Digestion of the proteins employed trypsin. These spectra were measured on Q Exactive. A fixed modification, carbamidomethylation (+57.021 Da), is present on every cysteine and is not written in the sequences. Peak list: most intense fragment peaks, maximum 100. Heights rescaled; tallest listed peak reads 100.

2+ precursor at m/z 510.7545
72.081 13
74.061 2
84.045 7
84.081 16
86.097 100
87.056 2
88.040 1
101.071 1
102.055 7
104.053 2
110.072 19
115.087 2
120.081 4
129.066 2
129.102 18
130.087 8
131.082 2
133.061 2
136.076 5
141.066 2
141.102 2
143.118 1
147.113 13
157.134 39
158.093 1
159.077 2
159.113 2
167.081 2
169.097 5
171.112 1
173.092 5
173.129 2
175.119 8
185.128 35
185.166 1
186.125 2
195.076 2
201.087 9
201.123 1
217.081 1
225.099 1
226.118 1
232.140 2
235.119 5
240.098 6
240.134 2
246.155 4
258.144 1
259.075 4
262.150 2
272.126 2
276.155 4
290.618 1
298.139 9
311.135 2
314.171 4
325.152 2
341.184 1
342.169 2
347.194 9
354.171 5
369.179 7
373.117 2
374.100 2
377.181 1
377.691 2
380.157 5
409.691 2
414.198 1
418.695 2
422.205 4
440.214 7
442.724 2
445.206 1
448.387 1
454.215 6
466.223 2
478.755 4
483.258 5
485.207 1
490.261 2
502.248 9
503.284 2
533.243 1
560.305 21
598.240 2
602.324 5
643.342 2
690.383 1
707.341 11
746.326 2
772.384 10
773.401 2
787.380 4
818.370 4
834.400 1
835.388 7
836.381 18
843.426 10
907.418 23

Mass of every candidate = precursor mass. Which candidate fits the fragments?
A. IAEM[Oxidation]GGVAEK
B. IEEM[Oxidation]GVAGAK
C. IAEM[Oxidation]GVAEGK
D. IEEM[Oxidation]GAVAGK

A, which is IAEM[Oxidation]GGVAEK. Matching the b and y ions to the spectrum gives 13 for A, 4 for B, 11 for C and 4 for D.

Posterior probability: 99%
Annotation:
86.097 → Imm-L/I
157.134 → a2
185.128 → b2
907.418 → y9
560.305 → y6
836.381 → y8
129.102 → y1-H2O
84.081 → Imm-K-NH3
72.081 → Imm-V
147.113 → y1
707.341 → y7
772.384 → y8-CH4SO
843.426 → y9-CH4SO
347.194 → y3
201.087 → int. AE
502.248 → p-NH3^2+
130.087 → y1-NH3
102.055 → Imm-E
84.045 → Imm-E-H2O
454.215 → y9^2+
173.092 → int. AE-CO
354.171 → y7^2+
314.171 → b3
818.370 → y8-H2O
276.155 → y2
478.755 → p-CH4SO^2+
503.284 → y5
643.342 → y7-CH4SO
418.695 → y8^2+
104.053 → Imm-M
409.691 → y8-H2O^2+
445.206 → y9-H2O^2+
171.112 → int. VA
258.144 → y2-H2O
143.118 → int. VA-CO